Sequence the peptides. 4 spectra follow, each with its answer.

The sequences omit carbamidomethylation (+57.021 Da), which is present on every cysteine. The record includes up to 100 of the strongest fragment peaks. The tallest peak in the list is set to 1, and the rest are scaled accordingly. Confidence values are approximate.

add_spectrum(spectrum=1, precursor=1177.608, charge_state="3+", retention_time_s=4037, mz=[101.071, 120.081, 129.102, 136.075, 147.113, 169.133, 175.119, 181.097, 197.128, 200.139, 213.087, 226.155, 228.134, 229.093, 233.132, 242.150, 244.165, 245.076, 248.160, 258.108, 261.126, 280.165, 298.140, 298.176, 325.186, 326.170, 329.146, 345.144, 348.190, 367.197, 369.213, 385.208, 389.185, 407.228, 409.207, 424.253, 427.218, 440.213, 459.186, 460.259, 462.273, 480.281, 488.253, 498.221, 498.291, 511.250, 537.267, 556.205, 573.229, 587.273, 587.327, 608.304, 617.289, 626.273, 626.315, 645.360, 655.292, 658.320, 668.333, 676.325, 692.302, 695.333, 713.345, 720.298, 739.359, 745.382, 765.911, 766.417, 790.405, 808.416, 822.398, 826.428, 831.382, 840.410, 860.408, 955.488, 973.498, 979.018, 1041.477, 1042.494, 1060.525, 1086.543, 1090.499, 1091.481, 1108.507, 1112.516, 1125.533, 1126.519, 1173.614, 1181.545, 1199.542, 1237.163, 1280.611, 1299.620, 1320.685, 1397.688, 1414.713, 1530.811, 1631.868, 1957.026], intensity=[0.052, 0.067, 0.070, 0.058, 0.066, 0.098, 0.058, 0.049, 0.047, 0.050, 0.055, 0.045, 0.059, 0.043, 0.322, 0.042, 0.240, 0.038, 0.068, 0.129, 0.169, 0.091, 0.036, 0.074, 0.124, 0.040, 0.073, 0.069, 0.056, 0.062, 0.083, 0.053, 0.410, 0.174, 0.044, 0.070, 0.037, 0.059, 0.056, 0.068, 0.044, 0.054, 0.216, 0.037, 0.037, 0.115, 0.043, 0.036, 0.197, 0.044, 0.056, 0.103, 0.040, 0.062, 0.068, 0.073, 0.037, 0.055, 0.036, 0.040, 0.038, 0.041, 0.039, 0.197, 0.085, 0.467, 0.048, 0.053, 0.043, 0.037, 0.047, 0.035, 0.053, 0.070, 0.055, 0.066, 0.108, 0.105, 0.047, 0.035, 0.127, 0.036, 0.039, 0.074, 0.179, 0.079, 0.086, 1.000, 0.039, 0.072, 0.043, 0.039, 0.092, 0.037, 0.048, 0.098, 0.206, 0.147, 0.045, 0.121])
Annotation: {"y_1 +K": 147.113, "y_2 +T": 248.160, "y_6": 745.382, "y_7 +D": 860.408, "y_8 +I": 973.498, "y_9 +S": 1060.525, "y_10 +I": 1173.614, "y_11 +F": 1320.685, "y_13 +PL": 1530.811, "y_13²⁺": 765.911, "y_14 +T": 1631.868, "y_17 +PDL": 1957.026, "y_17²⁺": 979.018, "b_2 +M(ox)I": 261.126, "b_3 +Q": 389.185, "b_4 +V": 488.253, "b_5 +V": 587.327, "y_1-H2O": 129.102, "y_8-H2O": 955.488, "b_2-CH4SO": 197.128, "b_3-CH4SO": 325.186, "b_4-CH4SO": 424.253, "a_2": 233.132, "a_4": 460.259, "internal LPD": 326.170, "internal FIS": 348.190, "internal TLPD": 427.218, "imm(Q)": 101.071, "imm(F)": 120.081, "y_13²⁺ 13C": 766.417}
Call: M(ox)IQVVDEIDSITTLPDLTPLFISIDPERDTK, 0.99
Share of listed intensity explained: 37%
Species: Homo sapiens
Residues whose order the peaks leave open: M1-I2, D6-L14, P15-L17, P19-L20, P26-D29

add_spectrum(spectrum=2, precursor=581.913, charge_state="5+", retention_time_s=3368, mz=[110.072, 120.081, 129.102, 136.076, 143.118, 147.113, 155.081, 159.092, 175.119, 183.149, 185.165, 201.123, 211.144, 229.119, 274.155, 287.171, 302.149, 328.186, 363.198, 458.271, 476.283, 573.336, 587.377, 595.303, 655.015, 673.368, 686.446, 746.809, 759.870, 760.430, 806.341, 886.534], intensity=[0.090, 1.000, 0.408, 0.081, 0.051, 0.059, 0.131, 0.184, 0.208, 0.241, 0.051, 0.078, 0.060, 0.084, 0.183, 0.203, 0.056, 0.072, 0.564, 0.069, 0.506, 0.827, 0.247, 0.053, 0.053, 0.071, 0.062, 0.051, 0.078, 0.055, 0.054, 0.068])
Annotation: {"y_1 +R": 175.119, "y_3 +TS": 363.198, "y_4 +L": 476.283, "y_5 +P": 573.336, "y_5²⁺": 287.171, "b_6": 673.368, "b_13²⁺": 760.430, "y_4-H2O": 458.271, "b_6-H2O²⁺": 328.186, "internal PG": 155.081, "internal PL-CO": 183.149, "internal PL": 211.144, "internal PGF": 302.149, "imm(H)": 110.072, "imm(F)": 120.081}
Call: KLAVNM(ox)VPFPRLHFFM(ox)PGFAPLTSR, 0.90
Share of listed intensity explained: 69%
Residues whose order the peaks leave open: K1-M6, V7-H13, F14-A20, T23-S24

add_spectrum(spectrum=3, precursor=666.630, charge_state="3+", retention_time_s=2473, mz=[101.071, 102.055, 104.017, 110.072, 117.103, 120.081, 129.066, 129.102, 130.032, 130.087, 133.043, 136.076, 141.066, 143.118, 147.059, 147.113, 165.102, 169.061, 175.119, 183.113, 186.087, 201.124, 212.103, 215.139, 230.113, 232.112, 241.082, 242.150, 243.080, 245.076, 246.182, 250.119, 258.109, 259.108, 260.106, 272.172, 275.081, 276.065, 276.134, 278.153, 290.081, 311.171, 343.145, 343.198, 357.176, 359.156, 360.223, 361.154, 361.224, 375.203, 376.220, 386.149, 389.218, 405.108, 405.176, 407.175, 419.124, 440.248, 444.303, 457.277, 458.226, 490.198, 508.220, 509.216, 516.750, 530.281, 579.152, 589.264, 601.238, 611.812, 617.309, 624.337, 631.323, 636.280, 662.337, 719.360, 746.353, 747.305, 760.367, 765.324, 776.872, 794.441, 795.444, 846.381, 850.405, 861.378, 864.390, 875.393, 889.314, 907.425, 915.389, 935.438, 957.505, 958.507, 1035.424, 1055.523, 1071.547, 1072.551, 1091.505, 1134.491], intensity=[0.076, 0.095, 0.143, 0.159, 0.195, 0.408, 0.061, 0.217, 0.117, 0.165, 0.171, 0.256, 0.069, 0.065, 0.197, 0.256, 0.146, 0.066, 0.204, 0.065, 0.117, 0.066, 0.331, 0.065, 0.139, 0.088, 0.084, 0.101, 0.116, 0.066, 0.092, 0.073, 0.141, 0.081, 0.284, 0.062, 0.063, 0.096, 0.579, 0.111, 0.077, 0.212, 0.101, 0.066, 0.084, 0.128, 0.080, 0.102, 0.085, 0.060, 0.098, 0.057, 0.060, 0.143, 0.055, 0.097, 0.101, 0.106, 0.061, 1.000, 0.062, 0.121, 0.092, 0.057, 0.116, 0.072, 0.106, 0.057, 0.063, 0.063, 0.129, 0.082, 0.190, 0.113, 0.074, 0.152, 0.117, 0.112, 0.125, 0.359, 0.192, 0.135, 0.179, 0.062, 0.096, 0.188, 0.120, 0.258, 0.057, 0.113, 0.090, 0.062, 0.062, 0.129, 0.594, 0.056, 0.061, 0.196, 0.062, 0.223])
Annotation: {"y_1 +K": 147.113, "y_5": 631.323, "y_6 +E": 760.367, "y_7 +D": 875.393, "y_8 +C": 1035.424, "y_9 +V": 1134.491, "b_2 +FQ": 276.134, "b_3 +M": 407.175, "b_4 +T": 508.220, "b_5 +Q": 636.280, "b_6 +E": 765.324, "b_7 +V": 864.390, "y_1-H2O": 129.102, "y_1-NH3": 130.087, "b_2-NH3": 259.108, "b_7-H2O": 846.381, "internal QMT-H2O": 343.145, "internal QEV": 357.176, "internal TQE": 359.156, "internal QMT": 361.154, "internal CDE": 405.108, "internal TQEV": 458.226, "internal MTQE": 490.198, "imm(Q)": 101.071, "imm(E)": 102.055, "imm(F)": 120.081, "imm(C(cam))": 133.043}
Call: FQMTQEVVCDECPNIK, 0.99
Share of listed intensity explained: 36%
Species: Danio rerio
Residues whose order the peaks leave open: F1-Q2, C12-I15

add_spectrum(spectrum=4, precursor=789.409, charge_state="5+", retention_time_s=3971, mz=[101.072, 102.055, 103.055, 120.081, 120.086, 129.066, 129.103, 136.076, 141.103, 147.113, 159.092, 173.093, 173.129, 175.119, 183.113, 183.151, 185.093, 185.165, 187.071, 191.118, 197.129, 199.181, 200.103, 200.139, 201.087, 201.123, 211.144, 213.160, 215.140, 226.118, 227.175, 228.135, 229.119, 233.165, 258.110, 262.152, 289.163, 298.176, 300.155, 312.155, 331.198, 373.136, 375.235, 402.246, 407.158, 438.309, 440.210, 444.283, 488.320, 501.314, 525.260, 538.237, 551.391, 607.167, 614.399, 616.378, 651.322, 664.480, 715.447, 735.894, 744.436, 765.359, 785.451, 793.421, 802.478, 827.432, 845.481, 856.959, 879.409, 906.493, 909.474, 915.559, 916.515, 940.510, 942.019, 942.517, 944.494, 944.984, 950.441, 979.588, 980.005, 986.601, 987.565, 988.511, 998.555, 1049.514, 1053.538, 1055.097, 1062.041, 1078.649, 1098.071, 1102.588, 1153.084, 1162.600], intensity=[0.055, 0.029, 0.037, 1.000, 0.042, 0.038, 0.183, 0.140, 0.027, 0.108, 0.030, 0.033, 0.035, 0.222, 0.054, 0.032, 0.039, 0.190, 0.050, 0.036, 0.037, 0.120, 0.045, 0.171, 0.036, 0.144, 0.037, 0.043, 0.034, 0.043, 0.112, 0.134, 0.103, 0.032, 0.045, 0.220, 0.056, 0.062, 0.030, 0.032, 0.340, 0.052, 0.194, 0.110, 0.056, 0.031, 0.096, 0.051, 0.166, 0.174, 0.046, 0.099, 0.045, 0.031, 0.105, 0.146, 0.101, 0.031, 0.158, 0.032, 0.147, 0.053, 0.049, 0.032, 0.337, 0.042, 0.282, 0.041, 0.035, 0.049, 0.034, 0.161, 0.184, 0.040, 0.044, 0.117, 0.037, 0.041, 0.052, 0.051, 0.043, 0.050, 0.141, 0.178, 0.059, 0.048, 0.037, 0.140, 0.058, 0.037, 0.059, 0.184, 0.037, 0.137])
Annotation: {"y_1 +R": 175.119, "y_2 +S": 262.152, "y_3 +L": 375.235, "y_4 +L": 488.320, "y_5 +Q": 616.378, "y_6 +Q": 744.436, "y_7 +T": 845.481, "y_8 +A": 916.515, "y_9 +A": 987.565, "y_10 +D": 1102.588, "b_2 +QV": 228.135, "b_18²⁺": 988.511, "b_5-NH3": 440.210, "b_17-NH3²⁺": 944.494, "b_18-NH3²⁺": 980.005, "b_19-NH3²⁺": 1053.538, "b_21-NH3²⁺": 1153.084, "a_1": 101.072, "a_2": 200.139, "internal AG": 129.066, "internal AT": 173.093, "internal LS-CO": 173.129, "internal LS-H2O": 183.113, "internal DA": 187.071, "internal LL-CO": 199.181, "internal AQ": 200.103, "internal LS": 201.123, "internal LL": 227.175, "internal EV": 229.119, "internal DAA": 258.110, "internal EVA": 300.155, "internal FGSD": 407.158, "imm(E)": 102.055, "imm(F)": 120.081, "imm(Y)": 136.076}
Call: QVAGTM(ox)KLELAQYREVAAFAQFGSDLDAATQQLLSR, 0.90
Share of listed intensity explained: 52%
Species: Homo sapiens
Residues whose order the peaks leave open: Q1-V2, A3-A18, F19-L26
Looks chimeric with: KPLVIIAEDVDGEALSTLVLNR (3+), giving y_2 289.163, y_3 402.246, b_4 438.309, y_4 501.314, b_5 551.391, y_5 614.399, b_6 664.480, y_6 715.447, y_7 802.478, y_8 915.559, b_9 979.588, y_9 986.601, b_10 1078.649

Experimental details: Digestion protease: trypsin. Fragmentation | HCD.